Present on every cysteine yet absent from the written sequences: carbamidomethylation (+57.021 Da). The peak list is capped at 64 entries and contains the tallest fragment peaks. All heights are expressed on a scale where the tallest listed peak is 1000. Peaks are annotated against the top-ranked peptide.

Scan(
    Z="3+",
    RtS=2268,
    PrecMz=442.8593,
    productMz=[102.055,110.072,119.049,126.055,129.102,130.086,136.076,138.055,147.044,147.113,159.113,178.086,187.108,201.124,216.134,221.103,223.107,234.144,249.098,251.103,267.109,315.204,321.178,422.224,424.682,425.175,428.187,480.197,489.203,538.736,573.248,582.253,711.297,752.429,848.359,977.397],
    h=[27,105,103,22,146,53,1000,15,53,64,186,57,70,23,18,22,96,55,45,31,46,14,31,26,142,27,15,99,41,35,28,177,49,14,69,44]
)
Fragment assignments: 147.113 is y1 +K, 234.144 is y2 +S, 321.178 is y3 +S, 422.224 is y4 +T, 582.253 is y5 +C, 711.297 is y6 +E, 848.359 is y7 +H, 424.682 is y7++, 977.397 is y8 +E, 489.203 is y8++, 538.736 is y9++ +V, 251.103 is b2 +YS, 129.102 is y1-H2O, 130.086 is y1-NH3, 216.134 is y2-H2O, 480.197 is y8-H2O++, 573.248 is y10-H2O++, 223.107 is a2, 159.113 is internal SV-CO, 187.108 is internal SV, 249.098 is internal EH-H2O, 267.109 is internal EH, 102.055 is imm E, 110.072 is imm H, 136.076 is imm Y
Interpretation: YSVEHECTSSK - secure
Modifications: only the fixed ones; Chemical formula: C54H83N15O22S; Mass error: +0.2 ppm; Intensity explained: 88%; Cleavages seen: 9 of 10; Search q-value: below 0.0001; Measured neutral mass: 1325.556 Da; Residues the ladder does not order: Y1-S2

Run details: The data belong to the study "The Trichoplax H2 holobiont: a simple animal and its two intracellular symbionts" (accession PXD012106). The specimen is from Trichoplax sp. H2. Conditions of this sample: material: whole animals. For digestion, trypsin was used. The spectra come from Q Exactive, and fragmentation was by HCD.